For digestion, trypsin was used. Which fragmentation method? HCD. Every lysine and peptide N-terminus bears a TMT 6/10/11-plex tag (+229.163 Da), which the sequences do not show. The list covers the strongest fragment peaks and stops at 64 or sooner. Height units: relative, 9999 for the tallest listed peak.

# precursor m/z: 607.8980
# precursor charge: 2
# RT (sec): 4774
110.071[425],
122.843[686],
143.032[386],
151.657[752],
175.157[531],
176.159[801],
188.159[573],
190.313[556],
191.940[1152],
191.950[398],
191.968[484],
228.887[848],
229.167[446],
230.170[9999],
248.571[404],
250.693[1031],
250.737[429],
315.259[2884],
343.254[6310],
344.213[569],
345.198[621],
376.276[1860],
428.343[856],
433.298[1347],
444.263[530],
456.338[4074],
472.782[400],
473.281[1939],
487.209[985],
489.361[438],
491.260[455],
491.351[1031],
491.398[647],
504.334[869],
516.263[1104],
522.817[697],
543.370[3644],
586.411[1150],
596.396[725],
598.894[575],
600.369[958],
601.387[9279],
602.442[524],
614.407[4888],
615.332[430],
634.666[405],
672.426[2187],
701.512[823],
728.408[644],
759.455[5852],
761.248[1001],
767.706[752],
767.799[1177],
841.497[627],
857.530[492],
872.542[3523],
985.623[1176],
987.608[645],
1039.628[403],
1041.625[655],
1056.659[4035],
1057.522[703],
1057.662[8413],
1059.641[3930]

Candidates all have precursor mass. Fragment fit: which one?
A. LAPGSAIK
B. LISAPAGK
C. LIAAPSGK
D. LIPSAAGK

It's B: LISAPAGK.

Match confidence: very high, 99%
Annotation: tag ion (230.17), y4 (601.39), b1 (343.25), y6 (759.46), b4 (614.41), b2 (456.34), b3 (543.37), y7 (872.54), a1 (315.26), y5 (672.43), y1 (376.28), y2 (433.30), a4 (586.41), y3 (504.33), a2 (428.34), b4-H2O (596.40), prec-H2O^2 (598.89)